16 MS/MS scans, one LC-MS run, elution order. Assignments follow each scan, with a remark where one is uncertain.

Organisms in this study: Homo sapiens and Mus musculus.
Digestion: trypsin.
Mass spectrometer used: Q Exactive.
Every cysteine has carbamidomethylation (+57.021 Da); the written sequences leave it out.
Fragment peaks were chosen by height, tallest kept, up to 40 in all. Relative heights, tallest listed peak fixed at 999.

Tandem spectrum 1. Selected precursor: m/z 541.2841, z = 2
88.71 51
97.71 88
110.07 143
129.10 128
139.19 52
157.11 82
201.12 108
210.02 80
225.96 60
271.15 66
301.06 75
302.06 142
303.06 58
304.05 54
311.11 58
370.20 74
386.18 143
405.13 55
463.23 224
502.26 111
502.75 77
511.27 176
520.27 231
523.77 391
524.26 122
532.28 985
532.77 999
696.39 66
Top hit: RNDRGPGGPR
Confidence: fairly confident, 90%
Peaks accounted for: p-NH3²⁺ = 532.77; p-H2O²⁺ = 532.28; y9²⁺ = 463.23; b3 = 386.18; b4-H2O = 524.26; y1-H2O = 157.11; b2 = 271.15; y7 = 696.39

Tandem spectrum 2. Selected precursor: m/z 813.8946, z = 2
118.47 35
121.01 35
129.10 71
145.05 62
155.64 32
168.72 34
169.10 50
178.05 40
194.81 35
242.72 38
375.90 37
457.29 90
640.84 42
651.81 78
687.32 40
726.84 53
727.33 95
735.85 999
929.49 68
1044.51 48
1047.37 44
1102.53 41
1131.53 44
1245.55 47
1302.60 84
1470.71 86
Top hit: GVPAGNSDTEGGQPGRK
Confidence: fairly confident, 90%
Peaks accounted for: y15²⁺ = 735.85; y15-NH3²⁺ = 727.33; y4 = 457.29; y15 = 1470.71; y13 = 1302.60; y13²⁺ = 651.81; a2 = 129.10; y9 = 929.49; y15-H2O²⁺ = 726.84; PA internal = 169.10; y10 = 1044.51; y11 = 1131.53; y14²⁺ = 687.32

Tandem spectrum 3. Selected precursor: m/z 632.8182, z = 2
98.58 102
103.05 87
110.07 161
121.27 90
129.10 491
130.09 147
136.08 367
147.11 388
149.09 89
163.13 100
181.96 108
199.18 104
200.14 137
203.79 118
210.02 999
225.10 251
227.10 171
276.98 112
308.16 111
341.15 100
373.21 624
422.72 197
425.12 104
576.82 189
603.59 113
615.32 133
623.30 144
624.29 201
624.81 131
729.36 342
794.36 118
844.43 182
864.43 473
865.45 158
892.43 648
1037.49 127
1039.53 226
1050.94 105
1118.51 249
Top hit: SRNIGSNYPEK
Confidence: confident, 98%
Peaks accounted for: b8 = 892.43; y3 = 373.21; y1-H2O = 129.10; a8 = 864.43; y1 = 147.11; imm. Y = 136.08; b7 = 729.36; b10 = 1118.51; y1-NH3 = 130.09; b6 = 615.32; y7 = 794.36; b6²⁺ = 308.16; b3-NH3 = 341.15

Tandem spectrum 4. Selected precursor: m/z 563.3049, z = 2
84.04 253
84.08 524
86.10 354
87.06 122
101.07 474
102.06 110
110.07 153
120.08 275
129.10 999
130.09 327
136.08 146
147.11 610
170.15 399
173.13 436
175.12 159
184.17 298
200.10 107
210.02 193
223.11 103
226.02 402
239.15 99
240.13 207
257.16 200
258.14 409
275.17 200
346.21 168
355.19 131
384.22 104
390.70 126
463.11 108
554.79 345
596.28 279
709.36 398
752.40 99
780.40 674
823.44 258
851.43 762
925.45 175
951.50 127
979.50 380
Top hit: (pyro)-QRQAELAAQK
Confidence: confident, 99%
Peaks accounted for: y1-H2O = 129.10; b8 = 851.43; b7 = 780.40; y1 = 147.11; imm. K-NH3 = 84.08; imm. Q = 101.07; y2-NH3 = 258.14; b6 = 709.36; b9 = 979.50; imm. L/I = 86.10; p-NH3²⁺ = 554.79; y1-NH3 = 130.09; b5 = 596.28; a8 = 823.44; a1 = 84.04; y2 = 275.17; y2-H2O = 257.16; y3 = 346.21; b6²⁺ = 355.19; a9 = 951.50; b7²⁺ = 390.70; imm. E = 102.06; QA internal = 200.10; a7 = 752.40

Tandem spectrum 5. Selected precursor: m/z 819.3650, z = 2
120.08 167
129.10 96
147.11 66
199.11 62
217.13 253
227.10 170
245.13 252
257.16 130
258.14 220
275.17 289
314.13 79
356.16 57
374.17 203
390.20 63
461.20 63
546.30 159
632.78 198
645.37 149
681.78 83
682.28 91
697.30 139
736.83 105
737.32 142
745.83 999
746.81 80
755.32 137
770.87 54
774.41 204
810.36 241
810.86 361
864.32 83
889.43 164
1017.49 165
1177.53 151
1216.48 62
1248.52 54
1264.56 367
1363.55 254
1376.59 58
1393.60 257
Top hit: FPESCQDEVRDQK
Confidence: confident, 99%
Peaks accounted for: y12²⁺ = 745.83; y10 = 1264.56; p-NH3²⁺ = 810.86; y2 = 275.17; y11 = 1393.60; b11 = 1363.55; a2 = 217.13; b2 = 245.13; p-H2O²⁺ = 810.36; y2-NH3 = 258.14; y6 = 774.41; b3 = 374.17; y10²⁺ = 632.78; PE internal = 227.10; imm. F = 120.08; y8 = 1017.49; y7 = 889.43; y4 = 546.30; y9 = 1177.53; y5 = 645.37; y12-H2O²⁺ isotope = 737.32; y11²⁺ = 697.30; y2-H2O = 257.16; y12-H2O²⁺ = 736.83; y1-H2O = 129.10; b11²⁺ = 682.28; b7 = 864.32; PES internal = 314.13; y1 = 147.11; y3 = 390.20; b4 = 461.20; PE-CO internal = 199.11; b3-H2O = 356.16; b10 = 1248.52

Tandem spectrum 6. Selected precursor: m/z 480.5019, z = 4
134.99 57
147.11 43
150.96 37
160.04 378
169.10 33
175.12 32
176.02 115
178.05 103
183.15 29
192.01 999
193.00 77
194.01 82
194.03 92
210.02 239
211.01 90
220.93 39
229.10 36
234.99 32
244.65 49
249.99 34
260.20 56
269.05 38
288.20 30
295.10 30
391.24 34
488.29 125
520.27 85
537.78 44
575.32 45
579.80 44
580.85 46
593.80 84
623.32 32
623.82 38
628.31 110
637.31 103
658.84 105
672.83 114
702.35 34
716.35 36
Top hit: SPIRQDRGEFSASPMLK
Confidence: confident, 99%
Peaks accounted for: y4 = 488.29; b12²⁺ = 672.83; b11-H2O²⁺ = 628.31; b11²⁺ = 637.31; b9²⁺ = 520.27; b10²⁺ = 593.80; y2 = 260.20; y4²⁺ = 244.65; y5 = 575.32; y1 = 147.11; b13²⁺ = 716.35; y3 = 391.24

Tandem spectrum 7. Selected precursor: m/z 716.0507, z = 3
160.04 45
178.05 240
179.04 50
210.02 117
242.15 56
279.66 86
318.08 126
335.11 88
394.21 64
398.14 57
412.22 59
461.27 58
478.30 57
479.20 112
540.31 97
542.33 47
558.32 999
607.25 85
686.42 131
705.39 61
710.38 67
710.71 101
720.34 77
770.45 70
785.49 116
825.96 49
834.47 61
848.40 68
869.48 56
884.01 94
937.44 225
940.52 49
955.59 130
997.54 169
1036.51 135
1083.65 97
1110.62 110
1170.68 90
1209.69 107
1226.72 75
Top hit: IERVKVKTESQDPTSSWR
Confidence: tentative, 60%
Peaks accounted for: p-NH3³⁺ isotope = 710.71; b9 = 1083.65; b10 = 1170.68; y7 = 848.40; p-NH3³⁺ = 710.38; b9²⁺ = 542.33

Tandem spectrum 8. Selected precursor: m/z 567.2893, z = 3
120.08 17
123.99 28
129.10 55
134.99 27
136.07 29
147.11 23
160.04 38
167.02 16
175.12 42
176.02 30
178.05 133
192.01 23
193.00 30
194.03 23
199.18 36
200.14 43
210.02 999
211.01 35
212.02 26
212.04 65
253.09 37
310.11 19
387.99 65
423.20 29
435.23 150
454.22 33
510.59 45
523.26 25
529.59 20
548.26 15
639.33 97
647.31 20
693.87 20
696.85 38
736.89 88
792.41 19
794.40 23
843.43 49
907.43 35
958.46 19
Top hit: LGHDPYRLTPDPYR
Confidence: fairly confident, 90%
Peaks accounted for: y3 = 435.23; y10²⁺ = 639.33; y7-H2O = 843.43; y12³⁺ = 510.59; y1 = 175.12; y11²⁺ = 696.85; b4 = 423.20; imm. Y = 136.07; y5 = 647.31; y13³⁺ = 529.59

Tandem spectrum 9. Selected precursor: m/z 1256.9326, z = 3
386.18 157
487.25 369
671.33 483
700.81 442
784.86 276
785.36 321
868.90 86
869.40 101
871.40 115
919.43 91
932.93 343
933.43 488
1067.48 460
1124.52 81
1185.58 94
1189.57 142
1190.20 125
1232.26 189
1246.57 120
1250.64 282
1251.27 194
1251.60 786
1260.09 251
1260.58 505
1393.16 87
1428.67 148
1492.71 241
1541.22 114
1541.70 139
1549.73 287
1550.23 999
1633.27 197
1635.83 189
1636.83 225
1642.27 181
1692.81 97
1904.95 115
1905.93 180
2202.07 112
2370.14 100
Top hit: NRDRAEEPMATEPAPAGAPGDLGSQPPAAKDPSPSVQG
Confidence: fairly confident, 90%
Peaks accounted for: b31²⁺ isotope = 1550.23; p-NH3³⁺ isotope = 1251.60; b25²⁺ isotope = 1260.58; b18²⁺ isotope = 933.43; y7 = 671.33; b21²⁺ = 1067.48; b12²⁺ = 700.81; y5 = 487.25; b18²⁺ = 932.93; b14²⁺ isotope = 785.36; b31²⁺ = 1549.73; y13 = 1250.64; b14²⁺ = 784.86; b25²⁺ = 1260.09; y17 isotope = 1636.83; b33-NH3²⁺ = 1633.27; p-NH3³⁺ = 1251.27; y17 = 1635.83; b3 = 386.18; b7 = 871.40; y20 = 1904.95; b31-NH3²⁺ = 1541.22; b16²⁺ isotope = 869.40; b16²⁺ = 868.90

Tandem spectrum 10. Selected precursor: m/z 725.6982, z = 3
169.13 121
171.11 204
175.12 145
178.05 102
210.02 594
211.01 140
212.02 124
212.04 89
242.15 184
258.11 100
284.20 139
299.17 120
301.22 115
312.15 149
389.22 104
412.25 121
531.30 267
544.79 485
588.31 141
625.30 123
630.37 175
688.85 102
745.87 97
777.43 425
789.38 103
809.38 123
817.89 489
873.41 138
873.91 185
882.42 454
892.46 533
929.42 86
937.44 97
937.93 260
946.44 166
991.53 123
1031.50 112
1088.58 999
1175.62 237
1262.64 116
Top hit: LGLQEGSNNSSPVDFVNNKR
Confidence: confident, 99%
Peaks accounted for: y9 = 1088.58; y7 = 892.46; y15²⁺ = 817.89; y9²⁺ = 544.79; y16²⁺ = 882.42; y6 = 777.43; y4 = 531.30; y17-NH3²⁺ = 937.93; y10 = 1175.62; b2 = 171.11; y16-NH3²⁺ = 873.91; LQ internal = 242.15; y5 = 630.37; y17²⁺ = 946.44; PVD internal = 312.15; y1 = 175.12; y10²⁺ = 588.31; b3 = 284.20; y16-H2O²⁺ = 873.41; y8 = 991.53; y15-NH3²⁺ = 809.38; b4 = 412.25; GLQ internal = 299.17; y11 = 1262.64; y19²⁺ = 1031.50; y6²⁺ = 389.22; y14²⁺ = 789.38; y12²⁺ = 688.85; QE internal = 258.11; y13²⁺ = 745.87; y17-H2O²⁺ = 937.44

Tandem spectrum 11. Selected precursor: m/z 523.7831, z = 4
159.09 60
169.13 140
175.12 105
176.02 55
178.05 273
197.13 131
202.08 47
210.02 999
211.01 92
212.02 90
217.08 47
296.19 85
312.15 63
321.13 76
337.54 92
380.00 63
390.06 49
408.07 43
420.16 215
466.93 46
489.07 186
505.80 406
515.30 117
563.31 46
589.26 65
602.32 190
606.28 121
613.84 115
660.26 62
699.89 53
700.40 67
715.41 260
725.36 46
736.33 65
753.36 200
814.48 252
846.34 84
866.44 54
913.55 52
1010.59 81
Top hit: KYEQGFITDPVVLSPKDR
Confidence: confident, 99%
Peaks accounted for: y9²⁺ = 505.80; y6 = 715.41; y7 = 814.48; b6 = 753.36; y5 = 602.32; PV-CO internal = 169.13; PV internal = 197.13; b5 = 606.28; y4 = 515.30; y11²⁺ = 613.84; y1 = 175.12; y9³⁺ = 337.54; PVV internal = 296.19; y9 = 1010.59; b6-NH3 = 736.33; b5-NH3 = 589.26; DPV internal = 312.15; b7 = 866.44; y8 = 913.55; TD internal = 217.08; y10²⁺ = 563.31; a6 = 725.36

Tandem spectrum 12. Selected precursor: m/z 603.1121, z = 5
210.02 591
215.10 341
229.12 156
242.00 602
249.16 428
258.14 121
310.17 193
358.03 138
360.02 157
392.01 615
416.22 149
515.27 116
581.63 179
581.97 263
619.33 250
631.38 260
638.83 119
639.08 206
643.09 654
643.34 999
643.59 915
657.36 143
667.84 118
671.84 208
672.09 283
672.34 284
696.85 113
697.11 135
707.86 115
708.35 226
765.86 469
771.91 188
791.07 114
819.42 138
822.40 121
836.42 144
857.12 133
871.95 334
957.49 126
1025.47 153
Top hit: EVVDPTKCNLLAEKQYGFCKGSVIQK
Confidence: fairly confident, 90%
Peaks accounted for: y15²⁺ = 871.95; y15³⁺ isotope = 581.97; y6 = 631.38; y16³⁺ = 619.33; b3-H2O = 310.17; y13²⁺ = 771.91; y15³⁺ = 581.63; b2 = 229.12; b9-H2O = 1025.47; y14²⁺ = 836.42; y22³⁺ = 857.12; y2-NH3 = 258.14; y12²⁺ = 707.86; y20³⁺ = 791.07

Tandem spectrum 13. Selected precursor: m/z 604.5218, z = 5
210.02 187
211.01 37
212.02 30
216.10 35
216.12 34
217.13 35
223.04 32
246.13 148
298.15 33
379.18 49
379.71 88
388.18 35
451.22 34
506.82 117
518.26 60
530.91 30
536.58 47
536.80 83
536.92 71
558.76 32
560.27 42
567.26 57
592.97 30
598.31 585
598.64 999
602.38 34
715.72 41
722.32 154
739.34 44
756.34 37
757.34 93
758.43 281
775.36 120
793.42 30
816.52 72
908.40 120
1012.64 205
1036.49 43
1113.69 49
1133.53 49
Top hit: SQKTDNTVPFKTPSNEMTPVTIDLVKK
Confidence: fairly confident, 90%
Peaks accounted for: y9 = 1012.64; b7 = 775.36; y9²⁺ = 506.82; b7-H2O = 757.34; y7 = 816.52; b7-H2O²⁺ = 379.18; y10 = 1113.69; b5 = 560.27; y19³⁺ = 715.72; b2 = 216.10; b7²⁺ = 388.18; y5 = 602.38

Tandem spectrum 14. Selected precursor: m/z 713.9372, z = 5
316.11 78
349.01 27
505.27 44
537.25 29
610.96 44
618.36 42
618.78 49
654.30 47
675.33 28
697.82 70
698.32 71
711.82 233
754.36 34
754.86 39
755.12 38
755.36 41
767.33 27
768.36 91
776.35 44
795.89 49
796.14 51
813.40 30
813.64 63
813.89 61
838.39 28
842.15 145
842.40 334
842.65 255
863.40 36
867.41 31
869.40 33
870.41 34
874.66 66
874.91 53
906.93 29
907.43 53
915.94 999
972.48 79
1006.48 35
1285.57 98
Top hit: AEDAYTSRLGYEEHIPGQTRDWNEELQTTR
Confidence: tentative, 60%
Peaks accounted for: y15²⁺ = 915.94; y16²⁺ = 972.48; b3 = 316.11; y15-NH3²⁺ = 907.43; y4 = 505.27; y15³⁺ = 610.96; y5 = 618.36; y14²⁺ = 867.41; y15-H2O²⁺ = 906.93

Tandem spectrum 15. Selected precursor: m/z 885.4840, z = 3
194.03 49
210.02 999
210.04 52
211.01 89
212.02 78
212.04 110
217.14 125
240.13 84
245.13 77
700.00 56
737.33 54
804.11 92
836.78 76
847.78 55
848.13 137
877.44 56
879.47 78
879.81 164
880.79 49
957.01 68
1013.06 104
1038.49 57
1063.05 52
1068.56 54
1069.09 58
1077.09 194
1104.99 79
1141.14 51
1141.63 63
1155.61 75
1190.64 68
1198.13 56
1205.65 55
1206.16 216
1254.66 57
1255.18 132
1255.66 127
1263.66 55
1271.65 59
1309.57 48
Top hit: IMEKQLLEELERQRQAELAAQK
Confidence: fairly confident, 90%
Peaks accounted for: y18²⁺ = 1077.09; p-NH3³⁺ = 879.81; a2 = 217.14; y17²⁺ = 1013.06; y20³⁺ = 804.11; p-H2O³⁺ = 879.47; b2 = 245.13; b20²⁺ = 1190.64; b21²⁺ = 1254.66; y21³⁺ = 847.78; y20²⁺ = 1205.65; y18-NH3²⁺ = 1068.56; b17²⁺ = 1063.05; y19²⁺ = 1141.14

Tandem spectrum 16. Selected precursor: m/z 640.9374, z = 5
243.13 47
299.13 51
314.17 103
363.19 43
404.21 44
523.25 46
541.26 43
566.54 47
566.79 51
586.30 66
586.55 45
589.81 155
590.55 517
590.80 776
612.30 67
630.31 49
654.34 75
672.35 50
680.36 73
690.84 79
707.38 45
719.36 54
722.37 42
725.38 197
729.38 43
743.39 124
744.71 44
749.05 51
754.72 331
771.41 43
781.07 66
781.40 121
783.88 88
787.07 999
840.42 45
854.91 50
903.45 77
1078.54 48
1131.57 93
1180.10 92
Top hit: ALELSGTAVPPDLEKLWSDFKDQQKAEGK
Confidence: fairly confident, 90%
Peaks accounted for: y20³⁺ = 787.07; y19³⁺ = 754.72; b8-H2O = 725.38; y10²⁺ = 589.81; b8 = 743.39; b3 = 314.17; y19²⁺ = 1131.57; y20²⁺ = 1180.10; y13²⁺ = 783.88; y12²⁺ = 690.84; y8 = 903.45; b7-H2O = 654.34; PPDLEK internal = 680.36; b7 = 672.35; LE internal = 243.13; y14²⁺ = 840.42; y4 = 404.21; y18³⁺ = 722.37